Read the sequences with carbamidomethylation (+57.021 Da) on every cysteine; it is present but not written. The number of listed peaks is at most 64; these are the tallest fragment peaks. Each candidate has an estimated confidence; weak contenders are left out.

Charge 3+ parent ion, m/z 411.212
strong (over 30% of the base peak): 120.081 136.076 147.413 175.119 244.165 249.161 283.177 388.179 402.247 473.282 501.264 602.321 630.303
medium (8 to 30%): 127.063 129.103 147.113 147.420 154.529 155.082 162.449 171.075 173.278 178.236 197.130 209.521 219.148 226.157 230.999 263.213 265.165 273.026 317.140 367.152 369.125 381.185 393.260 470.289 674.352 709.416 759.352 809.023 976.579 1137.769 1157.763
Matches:
1) RCALEEAGGLR	99%
Modified residues: only the fixed ones | Elemental formula: C49H86N18O17S | Calculated monoisotopic mass: 1230.6139 Da | Explained intensity: 43% | Bond coverage: 7 of 10 | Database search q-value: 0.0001 | Precursor neutral mass: 1230.614 Da | Residues the ladder does not order: R1-C2, G8-L10
Marked peaks: y1 175.119 | b2 317.140 | b3 388.179 | y4 402.247 | y5 473.282 | b4 501.264 | y6 602.321 | b5 630.303 | b6 759.352

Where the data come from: Organisms in this study: Spodoptera frugiperda and Trichoplusia ni. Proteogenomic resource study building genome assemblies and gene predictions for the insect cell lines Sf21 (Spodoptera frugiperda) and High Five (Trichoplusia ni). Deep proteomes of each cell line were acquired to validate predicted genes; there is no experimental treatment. Sample conditions: strain: High Five; material: cells; extract: tryptic peptides, high pH reversed-phase prefractionated; method: MaxQuant Andromeda peak list, HCD FTMS. Proteins were cut into peptides with trypsin. Multiply charged fragments may be listed at their singly charged m/z, since the data were charge-deconvoluted.